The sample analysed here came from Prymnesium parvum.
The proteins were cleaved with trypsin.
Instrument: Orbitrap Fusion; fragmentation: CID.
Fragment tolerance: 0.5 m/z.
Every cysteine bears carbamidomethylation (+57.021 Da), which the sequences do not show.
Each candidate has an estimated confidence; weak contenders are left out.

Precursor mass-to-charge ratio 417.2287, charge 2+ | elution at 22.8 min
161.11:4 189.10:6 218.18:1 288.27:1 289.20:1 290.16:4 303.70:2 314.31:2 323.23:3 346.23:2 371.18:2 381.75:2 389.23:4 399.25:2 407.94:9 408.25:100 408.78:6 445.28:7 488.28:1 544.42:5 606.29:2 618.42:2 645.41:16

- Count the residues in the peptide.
  The peptide is 8 residues long.

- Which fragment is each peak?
  m/z 218.18: y2
m/z 346.23: y3
m/z 445.28: y4
m/z 544.42: y5
m/z 645.41: y6
m/z 323.23: y6++
m/z 189.10: b2
m/z 290.16: b3
m/z 389.23: b4
m/z 488.28: b5
m/z 371.18: b4-H2O
m/z 161.11: a2
m/z 408.25: p-H2O++

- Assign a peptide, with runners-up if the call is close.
  GMTVVQAK (high)

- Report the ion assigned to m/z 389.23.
  The ion b4 gives the peak at m/z 389.23; it corresponds to the first 4 residues (GMTV), charge 1+.

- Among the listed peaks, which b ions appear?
  b2, b3, b4 and b5.

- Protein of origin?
  Uncharacterized protein (AB1Y20_017136, A0AB34IBT8), residues 669 to 676.

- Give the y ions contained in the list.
  y2, y3, y4, y5 and y6.